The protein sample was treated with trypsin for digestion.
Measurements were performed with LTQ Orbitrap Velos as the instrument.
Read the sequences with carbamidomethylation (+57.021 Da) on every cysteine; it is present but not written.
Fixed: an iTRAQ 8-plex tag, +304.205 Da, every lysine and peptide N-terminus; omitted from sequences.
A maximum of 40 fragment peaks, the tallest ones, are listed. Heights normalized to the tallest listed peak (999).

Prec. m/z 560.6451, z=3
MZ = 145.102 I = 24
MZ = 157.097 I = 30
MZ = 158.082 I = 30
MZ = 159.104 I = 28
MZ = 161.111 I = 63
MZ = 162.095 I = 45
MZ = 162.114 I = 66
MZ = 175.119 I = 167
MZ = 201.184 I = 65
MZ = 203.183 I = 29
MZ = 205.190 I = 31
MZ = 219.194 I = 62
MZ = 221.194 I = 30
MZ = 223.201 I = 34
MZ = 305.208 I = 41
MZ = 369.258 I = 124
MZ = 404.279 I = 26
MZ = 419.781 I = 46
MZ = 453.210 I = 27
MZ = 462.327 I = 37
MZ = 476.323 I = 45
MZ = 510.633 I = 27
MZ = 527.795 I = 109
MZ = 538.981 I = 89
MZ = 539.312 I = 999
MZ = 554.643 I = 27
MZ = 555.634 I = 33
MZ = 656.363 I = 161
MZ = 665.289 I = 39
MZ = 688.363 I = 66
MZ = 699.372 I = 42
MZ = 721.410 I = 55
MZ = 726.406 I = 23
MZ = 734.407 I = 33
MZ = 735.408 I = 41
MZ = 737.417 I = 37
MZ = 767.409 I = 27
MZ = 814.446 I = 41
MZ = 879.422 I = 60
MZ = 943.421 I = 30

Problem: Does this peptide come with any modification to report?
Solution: Yes, oxidation on M4.

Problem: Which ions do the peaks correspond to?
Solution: 175.12 = y1 +R; 453.21 = y3 +YD; 943.42 = y7; 369.26 = b1++ +K; 419.78 = b2++ +T; 476.32 = b3++ +L; 665.29 = y5-CH4SO; 879.42 = y7-CH4SO; 539.31 = prec-CH4SO+++; 554.64 = prec-H2O+++

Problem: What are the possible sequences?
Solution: KTLM(+15.99)EYDR
Confidence in the match: confident

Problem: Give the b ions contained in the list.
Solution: b1, b2 and b3.